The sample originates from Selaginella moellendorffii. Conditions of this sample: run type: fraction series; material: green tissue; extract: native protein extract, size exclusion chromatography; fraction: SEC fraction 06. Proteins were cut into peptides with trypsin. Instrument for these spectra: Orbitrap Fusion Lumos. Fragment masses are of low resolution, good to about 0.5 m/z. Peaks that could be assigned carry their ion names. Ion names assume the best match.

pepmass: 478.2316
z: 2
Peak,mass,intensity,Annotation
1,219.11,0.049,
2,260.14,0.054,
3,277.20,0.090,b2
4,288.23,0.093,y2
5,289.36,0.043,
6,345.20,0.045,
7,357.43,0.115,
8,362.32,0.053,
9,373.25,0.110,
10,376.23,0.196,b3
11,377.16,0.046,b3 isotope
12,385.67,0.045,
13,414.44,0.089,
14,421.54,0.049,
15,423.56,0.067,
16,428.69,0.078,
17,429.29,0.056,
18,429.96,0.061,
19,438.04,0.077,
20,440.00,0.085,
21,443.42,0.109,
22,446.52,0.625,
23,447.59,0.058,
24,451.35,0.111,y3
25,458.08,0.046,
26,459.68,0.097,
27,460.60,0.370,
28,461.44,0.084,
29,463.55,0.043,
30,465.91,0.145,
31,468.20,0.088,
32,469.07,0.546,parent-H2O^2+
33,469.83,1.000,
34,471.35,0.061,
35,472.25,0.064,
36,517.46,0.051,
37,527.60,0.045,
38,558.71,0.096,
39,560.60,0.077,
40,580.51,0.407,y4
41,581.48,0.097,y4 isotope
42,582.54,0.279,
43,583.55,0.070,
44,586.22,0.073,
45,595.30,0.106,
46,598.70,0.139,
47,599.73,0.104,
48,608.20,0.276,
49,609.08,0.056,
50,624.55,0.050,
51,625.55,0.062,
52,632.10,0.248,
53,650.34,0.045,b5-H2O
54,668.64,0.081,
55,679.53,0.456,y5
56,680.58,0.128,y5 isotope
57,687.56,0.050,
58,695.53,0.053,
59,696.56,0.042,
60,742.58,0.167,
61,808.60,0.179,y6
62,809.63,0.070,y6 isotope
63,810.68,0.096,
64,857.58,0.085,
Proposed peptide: M(+15.99)EVEYLR (99%)
Monoisotopic mass: 954.4481 Da | Mass error: +0.6 ppm | Bonds covered: 5 of 6 | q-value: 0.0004 | Measured neutral mass: 954.449 Da